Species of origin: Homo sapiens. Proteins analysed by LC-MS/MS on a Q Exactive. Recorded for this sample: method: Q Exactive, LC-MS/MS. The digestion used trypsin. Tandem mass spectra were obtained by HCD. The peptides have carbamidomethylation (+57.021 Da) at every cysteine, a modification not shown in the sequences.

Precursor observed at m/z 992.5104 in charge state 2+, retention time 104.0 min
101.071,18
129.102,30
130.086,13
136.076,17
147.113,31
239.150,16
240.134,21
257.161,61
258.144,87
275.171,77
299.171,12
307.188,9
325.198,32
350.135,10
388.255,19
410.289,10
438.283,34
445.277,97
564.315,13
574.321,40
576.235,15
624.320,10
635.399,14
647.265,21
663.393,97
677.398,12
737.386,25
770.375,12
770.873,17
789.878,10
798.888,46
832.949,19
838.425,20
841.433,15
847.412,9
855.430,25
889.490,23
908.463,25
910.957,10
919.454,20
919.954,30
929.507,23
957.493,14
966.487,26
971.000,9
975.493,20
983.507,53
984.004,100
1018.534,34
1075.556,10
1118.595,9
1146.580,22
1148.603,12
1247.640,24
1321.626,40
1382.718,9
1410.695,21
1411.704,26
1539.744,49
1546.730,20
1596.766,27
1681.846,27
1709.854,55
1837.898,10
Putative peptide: APRLPQPEEGATYEGIQK (prob. 0.70); alternatively APRIPQPEEGATYEGIQK (prob. 0.30)
I/L variants: identical fragment masses.
Peak identities, taking the likeliest candidate: 147.113 [y1]; 275.171 [y2]; 388.255 [y3]; 445.277 [y4]; 574.321 [y5]; 737.386 [y6]; 838.425 [y7]; 966.487 [y9]; 1321.626 [y12]; 1546.730 [y14]; 908.463 [y16 2+]; 325.198 [b3]; 438.283 [b4]; 663.393 [b6]; 889.490 [b8]; 1018.534 [b9]; 1075.556 [b10]; 1146.580 [b11]; 1247.640 [b12]; 624.320 [b12 2+]; 1410.695 [b13]; 1539.744 [b14]; 770.375 [b14 2+]; 1596.766 [b15]; 798.888 [b15 2+]; 1709.854 [b16]; 855.430 [b16 2+]; 1837.898 [b17]; 919.454 [b17 2+]; 129.102 [y1-H2O]; 130.086 [y1-NH3]; 257.161 [y2-H2O]; 258.144 [y2-NH3]; 307.188 [b3-H2O]; 789.878 [b15-H2O 2+]; 910.957 [b17-NH3 2+]; 410.289 [a4]; 635.399 [a6]; 1118.595 [a11]; 1681.846 [a16]; 983.507 [precursor-H2O 2+]; 984.004 [precursor-NH3 2+]; 299.171 [internal GIQ]; 350.135 [internal YEG]; 101.071 [imm Q]; 136.076 [imm Y]; 770.873 [b14 2+ iso1]; 919.954 [b17 2+ iso1]; 1411.704 [b13 iso1]